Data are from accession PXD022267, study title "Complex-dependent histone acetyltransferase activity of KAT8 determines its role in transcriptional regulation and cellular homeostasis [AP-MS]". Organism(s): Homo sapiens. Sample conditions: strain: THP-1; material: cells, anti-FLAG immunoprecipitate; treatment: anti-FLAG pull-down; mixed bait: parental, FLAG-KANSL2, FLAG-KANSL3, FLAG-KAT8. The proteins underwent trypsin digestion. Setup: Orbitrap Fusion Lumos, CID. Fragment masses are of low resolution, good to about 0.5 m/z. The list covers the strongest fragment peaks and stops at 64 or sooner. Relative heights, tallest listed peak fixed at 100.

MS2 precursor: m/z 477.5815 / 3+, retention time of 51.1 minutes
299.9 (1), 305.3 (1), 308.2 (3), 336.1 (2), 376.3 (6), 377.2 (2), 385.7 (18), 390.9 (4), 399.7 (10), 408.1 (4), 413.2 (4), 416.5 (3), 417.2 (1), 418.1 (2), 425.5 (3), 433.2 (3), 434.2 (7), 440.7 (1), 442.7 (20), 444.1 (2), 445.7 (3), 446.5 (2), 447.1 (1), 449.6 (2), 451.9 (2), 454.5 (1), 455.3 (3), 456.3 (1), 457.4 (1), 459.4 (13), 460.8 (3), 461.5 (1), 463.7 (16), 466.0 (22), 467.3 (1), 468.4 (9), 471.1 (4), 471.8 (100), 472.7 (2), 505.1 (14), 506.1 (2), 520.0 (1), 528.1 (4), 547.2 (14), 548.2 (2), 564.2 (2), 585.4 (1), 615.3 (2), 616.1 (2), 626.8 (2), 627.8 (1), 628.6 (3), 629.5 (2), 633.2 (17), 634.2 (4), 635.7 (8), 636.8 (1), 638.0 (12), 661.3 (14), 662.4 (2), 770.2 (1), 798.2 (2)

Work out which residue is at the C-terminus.
R = arginine.

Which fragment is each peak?
y3+ at 376.3, y6++ at 385.7, b4++ at 399.7, y7++ at 442.7, b5++ at 463.7, p-H2O+++ at 471.8, y4+ at 505.1, y4+ isotope at 506.1, b6++ at 528.1, b2+ at 547.2, b2+ isotope at 548.2, b8++ at 628.6, y5+ at 633.2, y5+ isotope at 634.2, b3+ at 661.3, b3+ isotope at 662.4

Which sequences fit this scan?
(+304.21)-LENHQENSR - 99%

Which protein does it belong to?
Cell growth-regulating nucleolar protein (LYAR, Q9NX58), residues 208 to 216.

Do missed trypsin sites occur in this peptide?
It has none.

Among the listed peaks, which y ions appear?
y3, y4, y5, y6 and y7.

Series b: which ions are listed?
b2, b3, b4, b5, b6 and b8.